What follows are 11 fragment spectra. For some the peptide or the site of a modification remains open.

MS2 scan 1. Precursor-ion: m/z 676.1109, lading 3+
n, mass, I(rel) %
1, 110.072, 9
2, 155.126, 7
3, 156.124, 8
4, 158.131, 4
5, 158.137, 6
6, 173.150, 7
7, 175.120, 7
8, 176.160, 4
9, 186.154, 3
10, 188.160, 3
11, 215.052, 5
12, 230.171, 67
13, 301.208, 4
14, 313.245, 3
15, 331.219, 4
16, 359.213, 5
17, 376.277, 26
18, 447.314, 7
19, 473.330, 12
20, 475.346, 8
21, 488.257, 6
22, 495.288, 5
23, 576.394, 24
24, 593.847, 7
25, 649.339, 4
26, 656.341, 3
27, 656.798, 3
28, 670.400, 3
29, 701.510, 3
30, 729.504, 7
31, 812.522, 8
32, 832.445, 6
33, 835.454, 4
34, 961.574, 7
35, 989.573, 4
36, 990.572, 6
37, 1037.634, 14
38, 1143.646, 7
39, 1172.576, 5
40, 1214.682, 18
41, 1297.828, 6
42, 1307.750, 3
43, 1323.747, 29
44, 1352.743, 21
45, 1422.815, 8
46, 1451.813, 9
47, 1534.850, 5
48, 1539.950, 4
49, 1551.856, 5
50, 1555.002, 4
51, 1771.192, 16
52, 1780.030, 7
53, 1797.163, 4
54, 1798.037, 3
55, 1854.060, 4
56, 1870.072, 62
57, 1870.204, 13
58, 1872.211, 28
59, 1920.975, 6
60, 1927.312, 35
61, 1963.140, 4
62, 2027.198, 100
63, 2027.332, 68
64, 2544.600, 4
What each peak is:
y1+ +K(tmt)	376.277
y2+ +P	473.330
y7+	1297.828
b1+ +(tmt)-A	301.208
b3+ +AK(tmt)	729.504
b5-NH3+	1037.634
a3+	701.510
intact tag	230.171
Ranking:
  (tmt)-AAK(tmt)PK(succ)AAK(tmt)PK(tmt) (0.35)

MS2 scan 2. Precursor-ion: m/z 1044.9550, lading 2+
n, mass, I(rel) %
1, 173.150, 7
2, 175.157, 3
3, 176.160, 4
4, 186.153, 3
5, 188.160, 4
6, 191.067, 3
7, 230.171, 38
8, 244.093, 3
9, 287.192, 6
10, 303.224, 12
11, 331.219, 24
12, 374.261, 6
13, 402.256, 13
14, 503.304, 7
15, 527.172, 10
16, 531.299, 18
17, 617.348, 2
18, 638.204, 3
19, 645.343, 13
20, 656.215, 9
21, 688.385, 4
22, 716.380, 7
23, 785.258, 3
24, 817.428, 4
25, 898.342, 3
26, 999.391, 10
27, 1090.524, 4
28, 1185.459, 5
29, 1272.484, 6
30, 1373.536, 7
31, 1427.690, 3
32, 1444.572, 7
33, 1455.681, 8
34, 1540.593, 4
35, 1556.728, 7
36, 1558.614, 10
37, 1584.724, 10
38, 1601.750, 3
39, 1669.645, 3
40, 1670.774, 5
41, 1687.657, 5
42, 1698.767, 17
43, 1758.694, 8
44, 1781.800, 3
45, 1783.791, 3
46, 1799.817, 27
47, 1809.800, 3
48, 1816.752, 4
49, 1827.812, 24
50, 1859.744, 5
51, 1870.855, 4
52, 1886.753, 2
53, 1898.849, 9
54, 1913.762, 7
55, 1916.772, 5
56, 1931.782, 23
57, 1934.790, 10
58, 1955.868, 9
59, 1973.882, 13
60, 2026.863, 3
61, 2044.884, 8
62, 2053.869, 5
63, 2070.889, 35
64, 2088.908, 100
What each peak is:
y2+ +GD	191.067
y6+	656.215
y7+ +E	785.258
y8+ +L	898.342
y9+ +T	999.391
y11+ +GE	1185.459
y12+ +S	1272.484
y13+ +T	1373.536
y14+ +A	1444.572
y15+ +N	1558.614
y16+ +E	1687.657
y17+ +A	1758.694
b1+ +(tmt)-T	331.219
b2+ +A	402.256
b3+ +E	531.299
b4+ +N	645.343
b5+ +A	716.380
b6+ +T	817.428
b9+ +SGE	1090.524
b13+	1584.724
b14+ +N	1698.767
b15+ +E	1827.812
b16+ +A	1898.849
b17+ +G	1955.868
y3-H2O+	244.093
y6-H2O+	638.204
y15-H2O+	1540.593
y16-H2O+	1669.645
b15-H2O+	1809.800
a1+	303.224
a2+	374.261
a3+	503.304
a4+	617.348
a5+	688.385
a13+	1556.728
a14+	1670.774
a15+	1799.817
a16+	1870.855
precursor+	2088.908
intact tag	230.171
Ranking:
  (tmt)-TAENATSGETLEENEAGD and a sodium ion in place of a proton (+21.982 Da), position not fixed by the fragments (0.90)
From protein: Proliferation-associated protein 2G4 (PA2G4, Q9UQ80) | Species: Homo sapiens

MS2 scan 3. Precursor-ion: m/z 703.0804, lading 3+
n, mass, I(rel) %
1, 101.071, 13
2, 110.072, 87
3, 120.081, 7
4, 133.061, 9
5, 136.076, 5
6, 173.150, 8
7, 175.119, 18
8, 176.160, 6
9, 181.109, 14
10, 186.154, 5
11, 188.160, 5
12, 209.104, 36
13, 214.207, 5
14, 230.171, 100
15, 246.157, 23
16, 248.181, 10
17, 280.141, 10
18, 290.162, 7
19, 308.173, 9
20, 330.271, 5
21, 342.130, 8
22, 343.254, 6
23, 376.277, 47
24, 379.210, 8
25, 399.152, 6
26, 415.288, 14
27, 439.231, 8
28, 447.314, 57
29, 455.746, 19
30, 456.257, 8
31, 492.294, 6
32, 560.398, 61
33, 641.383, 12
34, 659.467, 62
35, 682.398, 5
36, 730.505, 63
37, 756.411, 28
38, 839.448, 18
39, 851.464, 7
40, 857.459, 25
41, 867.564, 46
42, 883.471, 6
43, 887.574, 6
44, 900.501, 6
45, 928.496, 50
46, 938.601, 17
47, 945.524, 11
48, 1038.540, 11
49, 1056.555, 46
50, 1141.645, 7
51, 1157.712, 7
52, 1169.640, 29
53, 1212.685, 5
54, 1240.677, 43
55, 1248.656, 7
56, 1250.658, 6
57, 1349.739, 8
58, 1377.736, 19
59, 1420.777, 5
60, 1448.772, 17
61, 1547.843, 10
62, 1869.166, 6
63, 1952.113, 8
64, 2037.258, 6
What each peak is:
y1+ +K(tmt)	376.277
y2+ +A	447.314
y3+ +L	560.398
y4+ +V	659.467
y5+ +A	730.505
y6+ +H	867.564
y7+ +A	938.601
b2+ +K(tmt)G	415.288
b4+ +PE	641.383
b5+ +D	756.411
b6+ +T	857.459
b7+ +A	928.496
b8+ +Q	1056.555
b9+ +L	1169.640
b10+ +A	1240.677
b11+ +H	1377.736
b12+ +A	1448.772
b13+ +V	1547.843
b6-H2O+	839.448
b7-H2O++	455.746
b8-H2O+	1038.540
a1+	330.271
a7+	900.501
a9+	1141.645
a10+	1212.685
a11+	1349.739
a12+	1420.777
int. AH-CO	181.109
int. AH	209.104
int. AHA	280.141
int. HAV	308.173
int. PED	342.130
int. AHAV	379.210
int. GPED	399.152
imm Q	101.071
imm H	110.072
intact tag	230.171
Ranking:
  K(tmt)GPEDTAQLAHAVLAK(tmt) (0.98)
Mods: a TMT 6/10/11-plex tag on K1 and a TMT 6/10/11-plex tag on K16 | Elemental formula: C88[13C]8H161N23[15N]2O27 | From protein: Syntaxin-binding protein 2 (STXBP2, Q15833) | Species: Homo sapiens | Order taken from the database: K1-G2, P3-E4

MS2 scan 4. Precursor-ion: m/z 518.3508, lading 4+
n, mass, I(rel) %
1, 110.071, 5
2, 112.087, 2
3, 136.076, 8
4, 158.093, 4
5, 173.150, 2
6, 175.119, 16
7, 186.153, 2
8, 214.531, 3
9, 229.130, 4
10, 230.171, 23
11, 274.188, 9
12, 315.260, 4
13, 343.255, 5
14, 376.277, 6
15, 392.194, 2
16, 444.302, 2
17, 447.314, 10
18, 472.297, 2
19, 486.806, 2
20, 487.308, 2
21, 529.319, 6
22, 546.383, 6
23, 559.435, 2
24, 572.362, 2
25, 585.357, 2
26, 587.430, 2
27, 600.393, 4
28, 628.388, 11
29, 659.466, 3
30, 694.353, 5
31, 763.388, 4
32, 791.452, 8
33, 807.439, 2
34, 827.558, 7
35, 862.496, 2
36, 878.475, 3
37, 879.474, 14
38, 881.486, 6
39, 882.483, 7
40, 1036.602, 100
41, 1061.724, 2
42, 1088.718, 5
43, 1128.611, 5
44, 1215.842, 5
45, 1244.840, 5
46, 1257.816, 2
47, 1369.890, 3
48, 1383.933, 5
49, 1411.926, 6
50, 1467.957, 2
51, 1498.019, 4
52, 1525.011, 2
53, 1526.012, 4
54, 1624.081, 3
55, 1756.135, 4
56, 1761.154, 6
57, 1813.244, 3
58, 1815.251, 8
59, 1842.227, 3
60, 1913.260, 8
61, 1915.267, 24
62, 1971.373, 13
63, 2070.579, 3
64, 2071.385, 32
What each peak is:
y1+ +K(tmt)	376.277
y2+ +A	447.314
y3+ +V	546.383
y4+ +L	659.466
y6+ +PA	827.558
b1+ +(tmt)-K(tmt)	587.430
b6+	1411.926
b7+ +L	1525.011
b8+ +V	1624.081
a1+	559.435
a6+	1383.933
intact tag	230.171
Ranking:
  (tmt)-K(tmt)AK(succ)K(tmt)PALVAK(tmt) (0.40)

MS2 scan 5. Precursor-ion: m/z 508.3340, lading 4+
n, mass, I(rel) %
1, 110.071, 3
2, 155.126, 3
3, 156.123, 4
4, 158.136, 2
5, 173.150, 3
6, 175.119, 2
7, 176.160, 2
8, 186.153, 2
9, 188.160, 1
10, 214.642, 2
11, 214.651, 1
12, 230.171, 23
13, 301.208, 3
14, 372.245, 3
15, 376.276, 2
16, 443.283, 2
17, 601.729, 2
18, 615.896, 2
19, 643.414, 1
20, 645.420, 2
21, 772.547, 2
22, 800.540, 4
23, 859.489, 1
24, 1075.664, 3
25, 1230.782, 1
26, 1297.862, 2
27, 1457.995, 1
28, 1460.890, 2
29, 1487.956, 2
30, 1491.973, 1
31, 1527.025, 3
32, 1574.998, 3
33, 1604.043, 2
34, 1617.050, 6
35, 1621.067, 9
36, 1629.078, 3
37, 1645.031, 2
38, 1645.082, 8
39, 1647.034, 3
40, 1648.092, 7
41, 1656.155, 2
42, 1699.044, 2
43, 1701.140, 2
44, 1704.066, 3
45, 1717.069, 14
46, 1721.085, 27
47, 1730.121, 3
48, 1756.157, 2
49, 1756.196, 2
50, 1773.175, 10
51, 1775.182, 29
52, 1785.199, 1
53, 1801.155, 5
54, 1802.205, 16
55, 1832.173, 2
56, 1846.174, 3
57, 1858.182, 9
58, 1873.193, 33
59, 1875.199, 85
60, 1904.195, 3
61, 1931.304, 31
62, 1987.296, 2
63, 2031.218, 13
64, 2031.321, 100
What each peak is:
y1+ +K(tmt)	376.276
y6+	1230.782
y6++	615.896
y9+ +AAK(tmt)	1730.121
b1+ +(tmt)-A	301.208
b2+ +A	372.245
b3+ +A	443.283
b4+ +K(tmt)	800.540
a4+	772.547
intact tag	230.171
Ranking:
  (tmt)-AAAK(tmt)PK(tmt)K(succ)ATK(tmt) (0.40)

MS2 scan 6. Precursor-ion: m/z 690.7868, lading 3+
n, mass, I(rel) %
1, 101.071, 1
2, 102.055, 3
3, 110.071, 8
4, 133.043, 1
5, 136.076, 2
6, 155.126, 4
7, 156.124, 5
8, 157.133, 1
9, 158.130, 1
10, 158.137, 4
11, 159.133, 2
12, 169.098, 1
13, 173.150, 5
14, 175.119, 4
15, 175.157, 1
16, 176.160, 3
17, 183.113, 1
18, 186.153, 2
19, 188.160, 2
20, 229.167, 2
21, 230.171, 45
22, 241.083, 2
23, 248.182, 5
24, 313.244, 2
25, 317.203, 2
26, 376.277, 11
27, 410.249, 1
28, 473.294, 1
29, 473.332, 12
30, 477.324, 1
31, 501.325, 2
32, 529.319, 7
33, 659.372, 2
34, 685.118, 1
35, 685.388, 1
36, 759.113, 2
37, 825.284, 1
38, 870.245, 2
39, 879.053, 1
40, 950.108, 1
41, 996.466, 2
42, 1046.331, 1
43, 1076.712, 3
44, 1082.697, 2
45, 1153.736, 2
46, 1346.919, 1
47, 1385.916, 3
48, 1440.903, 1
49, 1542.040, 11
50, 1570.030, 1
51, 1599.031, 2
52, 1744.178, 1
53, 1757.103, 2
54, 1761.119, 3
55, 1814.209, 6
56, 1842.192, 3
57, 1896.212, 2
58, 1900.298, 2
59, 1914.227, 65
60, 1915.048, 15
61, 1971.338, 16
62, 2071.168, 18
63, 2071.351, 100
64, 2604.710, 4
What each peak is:
y1+ +K(tmt)	376.277
y2+ +P	473.332
y8+	1542.040
b2+ +(tmt)-AK(succ)	529.319
b5+ +PVK(tmt)	1082.697
b6+ +A	1153.736
a2+	501.325
precursor-NH3+++	685.118
intact tag	230.171
Ranking:
  (tmt)-AK(succ)PVK(tmt)ASK(tmt)PK(tmt) (0.40)

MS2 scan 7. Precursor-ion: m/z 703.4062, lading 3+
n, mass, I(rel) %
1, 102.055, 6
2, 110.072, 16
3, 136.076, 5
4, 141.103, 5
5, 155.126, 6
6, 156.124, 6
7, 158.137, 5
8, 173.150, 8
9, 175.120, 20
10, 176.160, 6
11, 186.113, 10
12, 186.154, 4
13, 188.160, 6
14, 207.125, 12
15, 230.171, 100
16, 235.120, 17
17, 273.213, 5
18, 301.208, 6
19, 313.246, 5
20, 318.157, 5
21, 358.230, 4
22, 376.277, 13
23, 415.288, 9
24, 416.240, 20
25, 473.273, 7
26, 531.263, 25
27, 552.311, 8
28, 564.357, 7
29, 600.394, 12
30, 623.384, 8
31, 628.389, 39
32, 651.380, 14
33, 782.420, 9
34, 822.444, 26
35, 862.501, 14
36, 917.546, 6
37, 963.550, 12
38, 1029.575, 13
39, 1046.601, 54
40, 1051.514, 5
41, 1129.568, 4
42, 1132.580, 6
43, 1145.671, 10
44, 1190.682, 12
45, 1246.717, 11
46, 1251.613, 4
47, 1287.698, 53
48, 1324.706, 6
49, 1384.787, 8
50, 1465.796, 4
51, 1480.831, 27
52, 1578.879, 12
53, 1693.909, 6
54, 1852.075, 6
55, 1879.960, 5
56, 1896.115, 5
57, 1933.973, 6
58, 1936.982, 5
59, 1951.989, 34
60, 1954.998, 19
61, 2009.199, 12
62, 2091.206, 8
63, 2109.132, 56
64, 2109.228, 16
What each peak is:
y1+ +R	175.120
y7+	1046.601
y8+ +V	1145.671
y9+ +T	1246.717
y11+ +PH	1480.831
b3+ +(tmt)-IGK(succ)	628.389
b5+ +PH	862.501
b6+ +T	963.550
y7-NH3+	1029.575
b6-H2O++	473.273
a3+	600.394
imm H	110.072
intact tag	230.171
Ranking:
  (tmt)-IGK(succ)PHTVPC(cam)K(tmt)VTGR (0.40)

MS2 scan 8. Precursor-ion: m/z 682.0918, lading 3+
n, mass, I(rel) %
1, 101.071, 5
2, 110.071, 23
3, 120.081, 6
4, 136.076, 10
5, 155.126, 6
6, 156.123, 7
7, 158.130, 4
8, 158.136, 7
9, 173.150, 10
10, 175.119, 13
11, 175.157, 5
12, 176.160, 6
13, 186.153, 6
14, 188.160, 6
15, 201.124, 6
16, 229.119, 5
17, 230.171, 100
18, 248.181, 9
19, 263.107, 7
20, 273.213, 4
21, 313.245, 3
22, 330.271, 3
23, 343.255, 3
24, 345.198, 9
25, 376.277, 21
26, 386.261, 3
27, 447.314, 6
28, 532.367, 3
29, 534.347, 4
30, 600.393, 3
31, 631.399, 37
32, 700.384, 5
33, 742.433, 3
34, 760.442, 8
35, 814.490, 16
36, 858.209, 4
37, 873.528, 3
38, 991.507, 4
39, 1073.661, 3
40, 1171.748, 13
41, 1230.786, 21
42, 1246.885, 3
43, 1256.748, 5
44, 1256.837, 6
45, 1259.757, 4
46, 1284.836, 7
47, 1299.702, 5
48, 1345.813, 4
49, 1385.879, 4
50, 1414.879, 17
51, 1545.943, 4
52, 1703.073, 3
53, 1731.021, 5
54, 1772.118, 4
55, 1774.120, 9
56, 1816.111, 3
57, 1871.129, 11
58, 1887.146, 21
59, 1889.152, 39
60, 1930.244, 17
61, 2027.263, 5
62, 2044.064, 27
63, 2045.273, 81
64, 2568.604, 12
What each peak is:
y1+ +K(tmt)	376.277
y2+ +A	447.314
y3+ +S	534.347
y4+ +P	631.399
y5+ +E	760.442
y6+ +I	873.528
y7+ +K(tmt)	1230.786
y8+ +D	1345.813
y9+ +K(tmt)	1703.073
b2+ +DL	229.119
b5+ +IK(tmt)D	814.490
b6+ +K(tmt)	1171.748
b7+ +I	1284.836
y5-H2O+	742.433
a2+	201.124
a7+	1256.837
int. K(tmt)IE	600.393
intact tag	230.171
Ranking:
  DLIK(tmt)DK(tmt)IEPSAK(tmt) (0.99)
Mods: a TMT 6/10/11-plex tag on K4, a TMT 6/10/11-plex tag on K6 and a TMT 6/10/11-plex tag on K12 | Elemental formula: C84[13C]12H165N18[15N]3O26 | From protein: Ataxin-2 (ATXN2, Q99700) | Species: Homo sapiens | Order taken from the database: D1-L2

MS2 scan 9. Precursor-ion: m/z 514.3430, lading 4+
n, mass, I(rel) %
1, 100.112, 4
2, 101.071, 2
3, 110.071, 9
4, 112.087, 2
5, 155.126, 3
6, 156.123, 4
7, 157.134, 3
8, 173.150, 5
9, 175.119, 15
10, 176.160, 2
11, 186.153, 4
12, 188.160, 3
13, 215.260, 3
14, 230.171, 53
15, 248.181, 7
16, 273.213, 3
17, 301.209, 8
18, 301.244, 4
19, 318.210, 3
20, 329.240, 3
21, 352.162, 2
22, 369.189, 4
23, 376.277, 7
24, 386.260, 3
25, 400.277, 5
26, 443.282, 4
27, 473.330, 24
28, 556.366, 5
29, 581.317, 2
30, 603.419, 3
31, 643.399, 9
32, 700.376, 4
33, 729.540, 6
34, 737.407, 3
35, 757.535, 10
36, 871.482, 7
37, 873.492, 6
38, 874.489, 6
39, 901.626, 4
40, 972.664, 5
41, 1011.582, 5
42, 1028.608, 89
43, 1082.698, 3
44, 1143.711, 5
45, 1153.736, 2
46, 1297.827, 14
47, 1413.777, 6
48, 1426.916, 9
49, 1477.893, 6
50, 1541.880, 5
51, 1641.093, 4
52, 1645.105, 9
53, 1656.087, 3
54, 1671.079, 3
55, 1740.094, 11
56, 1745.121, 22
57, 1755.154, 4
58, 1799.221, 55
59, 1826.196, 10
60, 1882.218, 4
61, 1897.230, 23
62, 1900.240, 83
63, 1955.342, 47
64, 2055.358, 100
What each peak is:
y1+ +K(tmt)	376.277
y2+ +P	473.330
y4+ +AK(tmt)	901.626
y5+ +A	972.664
y7+ +PK(succ)	1297.827
b1+ +(tmt)-A	301.209
b2+ +V	400.277
b3+ +K(tmt)	757.535
b5+ +PK(succ)	1082.698
b6+ +A	1153.736
a1+	273.213
a3+	729.540
intact tag	230.171
Ranking:
  (tmt)-AVK(tmt)PK(succ)AAK(tmt)PK(tmt) (0.40)

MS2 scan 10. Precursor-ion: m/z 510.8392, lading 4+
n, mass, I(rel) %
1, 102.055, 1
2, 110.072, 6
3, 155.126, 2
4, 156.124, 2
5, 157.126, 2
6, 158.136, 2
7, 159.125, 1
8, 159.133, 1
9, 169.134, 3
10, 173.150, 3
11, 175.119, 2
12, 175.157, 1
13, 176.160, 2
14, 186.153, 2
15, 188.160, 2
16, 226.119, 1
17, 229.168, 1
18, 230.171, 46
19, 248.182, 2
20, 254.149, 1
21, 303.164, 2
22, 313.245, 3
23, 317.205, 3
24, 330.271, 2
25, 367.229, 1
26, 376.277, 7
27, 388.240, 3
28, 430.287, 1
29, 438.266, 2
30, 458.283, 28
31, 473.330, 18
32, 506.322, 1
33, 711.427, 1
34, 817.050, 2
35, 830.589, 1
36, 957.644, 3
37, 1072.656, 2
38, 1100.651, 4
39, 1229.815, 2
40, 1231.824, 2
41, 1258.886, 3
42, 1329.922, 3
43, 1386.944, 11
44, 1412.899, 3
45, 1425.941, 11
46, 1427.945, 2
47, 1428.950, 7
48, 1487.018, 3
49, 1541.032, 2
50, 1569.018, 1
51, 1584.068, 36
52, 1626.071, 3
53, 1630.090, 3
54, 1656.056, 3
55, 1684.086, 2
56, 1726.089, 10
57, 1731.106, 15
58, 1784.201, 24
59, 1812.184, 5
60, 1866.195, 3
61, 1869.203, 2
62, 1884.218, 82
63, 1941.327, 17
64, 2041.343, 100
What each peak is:
y1+ +K(tmt)	376.277
y2+ +P	473.330
y3+ +K(tmt)	830.589
y5+ +AK(tmt)	1258.886
y6+ +A	1329.922
y7+ +G	1386.944
b1+ +(tmt)-K(succ)	458.283
b4+ +PVG	711.427
a1+	430.287
intact tag	230.171
Ranking:
  (tmt)-K(succ)PVGAAK(tmt)K(tmt)PK(tmt) (0.40)

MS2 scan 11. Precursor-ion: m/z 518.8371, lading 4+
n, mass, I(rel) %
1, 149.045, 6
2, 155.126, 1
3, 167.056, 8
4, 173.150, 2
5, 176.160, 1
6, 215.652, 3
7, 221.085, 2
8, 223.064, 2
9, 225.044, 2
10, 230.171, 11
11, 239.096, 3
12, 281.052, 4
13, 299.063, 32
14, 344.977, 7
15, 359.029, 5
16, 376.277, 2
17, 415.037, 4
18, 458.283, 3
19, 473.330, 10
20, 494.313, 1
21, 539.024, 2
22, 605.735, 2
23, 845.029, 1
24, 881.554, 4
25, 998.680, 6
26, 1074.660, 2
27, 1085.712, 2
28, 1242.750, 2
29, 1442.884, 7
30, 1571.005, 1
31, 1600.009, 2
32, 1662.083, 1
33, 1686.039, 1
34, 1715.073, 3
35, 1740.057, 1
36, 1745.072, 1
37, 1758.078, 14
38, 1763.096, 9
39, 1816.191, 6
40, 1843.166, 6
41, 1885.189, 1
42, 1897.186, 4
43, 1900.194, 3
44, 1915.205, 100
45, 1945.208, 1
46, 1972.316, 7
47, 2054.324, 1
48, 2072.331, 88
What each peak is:
y1+ +K(tmt)	376.277
y2+ +P	473.330
y5+ +PAK(tmt)	998.680
y6+ +S	1085.712
y9+++ +ATK(tmt)	539.024
b1+ +(tmt)-K(succ)	458.283
b4++ +ATK(tmt)	494.313
b5+ +S	1074.660
b7+ +PA	1242.750
b8+ +K(tmt)	1600.009
precursor+	2072.331
intact tag	230.171
Ranking:
  (tmt)-K(succ)ATK(tmt)SPAK(tmt)PK(tmt) (0.40)

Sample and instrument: The sample was prepared from Homo sapiens. The digest was prepared with trypsin. Instrument for these spectra: Q Exactive HF-X. Note that fragments of known charge are reported as if singly charged.